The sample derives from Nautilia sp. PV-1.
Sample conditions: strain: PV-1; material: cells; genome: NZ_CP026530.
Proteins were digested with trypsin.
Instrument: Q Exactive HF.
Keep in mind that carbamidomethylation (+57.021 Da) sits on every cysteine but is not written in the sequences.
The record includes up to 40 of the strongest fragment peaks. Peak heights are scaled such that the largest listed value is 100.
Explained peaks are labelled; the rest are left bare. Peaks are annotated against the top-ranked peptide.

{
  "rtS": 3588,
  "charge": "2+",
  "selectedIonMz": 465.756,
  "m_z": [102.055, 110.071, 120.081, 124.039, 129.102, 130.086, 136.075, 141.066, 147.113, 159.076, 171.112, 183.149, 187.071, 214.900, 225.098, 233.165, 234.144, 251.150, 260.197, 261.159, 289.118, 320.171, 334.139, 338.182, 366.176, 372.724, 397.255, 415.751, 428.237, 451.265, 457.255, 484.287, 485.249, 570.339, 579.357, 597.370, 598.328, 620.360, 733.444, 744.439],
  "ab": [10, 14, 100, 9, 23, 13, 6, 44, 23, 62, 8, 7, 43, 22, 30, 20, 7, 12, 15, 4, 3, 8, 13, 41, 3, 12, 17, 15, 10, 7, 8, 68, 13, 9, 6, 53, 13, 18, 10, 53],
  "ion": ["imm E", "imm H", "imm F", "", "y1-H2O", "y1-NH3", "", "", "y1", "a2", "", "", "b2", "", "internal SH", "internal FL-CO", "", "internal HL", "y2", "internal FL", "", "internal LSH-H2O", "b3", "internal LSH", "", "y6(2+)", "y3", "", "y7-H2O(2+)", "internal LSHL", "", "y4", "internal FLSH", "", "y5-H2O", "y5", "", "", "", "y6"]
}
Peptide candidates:
1. GEFLSHLK (0.99)
Chemical formula: C43H67N11O12 | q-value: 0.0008 | Measured neutral mass: 929.497 Da | Residues whose order the peaks leave open: G1-E2